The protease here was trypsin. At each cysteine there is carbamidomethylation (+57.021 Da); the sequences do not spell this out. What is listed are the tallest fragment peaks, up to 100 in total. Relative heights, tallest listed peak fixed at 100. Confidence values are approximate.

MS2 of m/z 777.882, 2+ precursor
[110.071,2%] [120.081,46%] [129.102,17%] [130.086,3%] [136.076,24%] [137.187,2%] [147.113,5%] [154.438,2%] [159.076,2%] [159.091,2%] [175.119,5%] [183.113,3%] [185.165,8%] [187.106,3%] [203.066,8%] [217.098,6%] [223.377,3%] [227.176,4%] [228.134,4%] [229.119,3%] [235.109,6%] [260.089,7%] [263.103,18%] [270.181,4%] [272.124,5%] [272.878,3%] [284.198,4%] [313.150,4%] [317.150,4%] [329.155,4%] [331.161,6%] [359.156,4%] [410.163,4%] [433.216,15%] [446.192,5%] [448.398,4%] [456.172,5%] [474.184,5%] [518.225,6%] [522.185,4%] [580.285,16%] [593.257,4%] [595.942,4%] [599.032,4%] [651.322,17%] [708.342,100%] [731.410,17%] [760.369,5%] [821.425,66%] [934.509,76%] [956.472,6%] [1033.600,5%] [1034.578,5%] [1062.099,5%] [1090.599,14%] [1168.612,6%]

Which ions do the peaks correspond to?
y1 +R 175.119
y4 +SNG 433.216
y5 +F 580.285
y6 +A 651.322
y7 +G 708.342
y8 +L 821.425
y9 +L 934.509
y11 +GV 1090.599
b2 +FD 263.103
b5 +SDG 522.185
y3-NH3 329.155
a2 235.109
int DS 203.066
int LL 227.176
int SDG 260.089
int GVL 270.181
int DGV 272.124
int LLG 284.198
int SDGV 359.156
immonium F 120.081

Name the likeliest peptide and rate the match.
FDSDGVLLGAFSNGR
Match confidence: 0.99

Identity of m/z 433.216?
The ion y4 gives the peak at m/z 433.216; it corresponds to the last 4 residues (SNGR), charge 1+.